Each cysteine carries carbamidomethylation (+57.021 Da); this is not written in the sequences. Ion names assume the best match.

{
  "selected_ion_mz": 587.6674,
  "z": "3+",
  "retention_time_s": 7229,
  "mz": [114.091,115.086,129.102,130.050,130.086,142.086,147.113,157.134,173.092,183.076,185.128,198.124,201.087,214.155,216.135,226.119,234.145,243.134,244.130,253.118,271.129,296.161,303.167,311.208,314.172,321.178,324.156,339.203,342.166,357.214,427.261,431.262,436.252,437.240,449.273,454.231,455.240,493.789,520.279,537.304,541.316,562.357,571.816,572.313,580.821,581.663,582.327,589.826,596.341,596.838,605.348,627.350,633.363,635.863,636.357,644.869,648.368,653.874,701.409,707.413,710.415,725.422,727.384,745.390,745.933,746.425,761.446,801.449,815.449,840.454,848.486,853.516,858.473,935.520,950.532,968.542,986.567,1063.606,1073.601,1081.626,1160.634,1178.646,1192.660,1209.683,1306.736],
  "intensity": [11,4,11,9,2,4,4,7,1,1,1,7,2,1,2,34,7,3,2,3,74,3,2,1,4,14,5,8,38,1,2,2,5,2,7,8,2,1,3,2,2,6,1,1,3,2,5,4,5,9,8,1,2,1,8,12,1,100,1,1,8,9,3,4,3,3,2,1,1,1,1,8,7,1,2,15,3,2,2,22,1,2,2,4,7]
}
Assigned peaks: a1 (114.091), y1-H2O (129.102), y1-NH3 (130.086), b1 (142.086), y1 (147.113), internal AI-CO (157.134), internal EA-CO (173.092), internal EA-H2O (183.076), internal AI (185.128), internal PQ-CO (198.124), internal EA (201.087), y2-H2O (216.135), internal PQ (226.119), y2 (234.145), a2 (243.134), internal DK (244.130), b2-H2O (253.118), b2 (271.129), y3-H2O (303.167), a3 (314.172), y3 (321.178), b3-H2O (324.156), internal IPQ (339.203), b3 (342.166), internal IDK (357.214), y7++ (427.261), y4-H2O (431.262), b4-H2O (437.240), y4 (449.273), internal PQID (454.231), internal IDKY (520.279), y9++ (541.316), y5 (562.357), parent-H2O+++ (581.663), internal PQIDK (582.327), y10-H2O++ (596.341), y10-NH3++ (596.838), y10++ (605.348), y11-H2O++ (644.869), y11++ (653.874), y12-H2O++ (701.409), y6-H2O (707.413), y12++ (710.415), y6 (725.422), internal PQIDKY (745.390), y13++ (745.933), y14-H2O++ (801.449), y7 (853.516), y8-H2O (950.532), y8 (968.542), y9-H2O (1063.606), y9 (1081.626), y10-NH3 (1192.660), y10 (1209.683), y11 (1306.736)
Proposed peptide: [Formyl]-IEAIPQIDKYLKSSK [medium, 80%]

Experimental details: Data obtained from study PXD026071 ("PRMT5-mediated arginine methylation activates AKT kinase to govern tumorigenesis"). Sampled organism(s): Homo sapiens. Proteins were digested with trypsin. Spectra were acquired by HCD fragmentation; the instrument was Orbitrap Fusion Lumos.